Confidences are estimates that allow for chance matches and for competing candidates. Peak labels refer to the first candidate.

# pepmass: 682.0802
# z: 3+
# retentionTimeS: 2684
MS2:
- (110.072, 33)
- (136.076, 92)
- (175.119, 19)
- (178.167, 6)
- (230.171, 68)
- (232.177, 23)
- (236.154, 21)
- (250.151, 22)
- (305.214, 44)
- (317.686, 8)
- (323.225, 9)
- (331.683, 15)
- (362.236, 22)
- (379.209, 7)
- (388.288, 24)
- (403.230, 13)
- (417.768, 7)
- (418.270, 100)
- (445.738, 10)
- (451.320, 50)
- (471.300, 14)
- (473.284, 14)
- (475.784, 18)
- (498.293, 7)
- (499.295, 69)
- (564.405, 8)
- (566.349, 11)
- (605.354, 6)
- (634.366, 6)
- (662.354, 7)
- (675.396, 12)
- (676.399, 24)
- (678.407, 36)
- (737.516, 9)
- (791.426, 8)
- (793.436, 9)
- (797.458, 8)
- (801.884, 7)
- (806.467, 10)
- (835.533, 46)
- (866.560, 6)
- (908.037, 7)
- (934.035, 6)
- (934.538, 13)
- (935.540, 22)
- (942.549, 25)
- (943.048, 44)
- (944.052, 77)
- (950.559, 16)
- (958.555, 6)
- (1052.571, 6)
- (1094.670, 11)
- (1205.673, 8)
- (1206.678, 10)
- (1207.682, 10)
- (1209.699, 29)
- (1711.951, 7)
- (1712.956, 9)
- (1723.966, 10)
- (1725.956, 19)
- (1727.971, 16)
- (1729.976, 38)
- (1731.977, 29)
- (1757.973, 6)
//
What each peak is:
418.270  y4++
451.320  y1
835.533  y4
305.214  intact tag
1209.699  b5
676.399  precursor-NH3+++
475.784  y5++
950.559  y5
1094.670  b4
566.349  y2
737.516  b1
797.458  b8++
605.354  b5++
866.560  b2
Proposed peptides:
  (tmtpro)-K(tmtpro)ELDDLRDK(tmtpro) | 99%
Chemical formula: C71[13C]21H157N17[15N]6O27
Share of listed intensity explained: 28%
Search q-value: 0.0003
Observed mass: 2043.219 Da
Residues the ladder does not order: L3-D4, L6-R7

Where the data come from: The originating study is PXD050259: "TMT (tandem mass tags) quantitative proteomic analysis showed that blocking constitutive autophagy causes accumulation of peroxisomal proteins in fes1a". Sample species: Arabidopsis thaliana. Recorded for this sample: material: seedlings; medium: MS solid medium. Enzyme: trypsin. Instrument and fragmentation method: Q Exactive HF, HCD.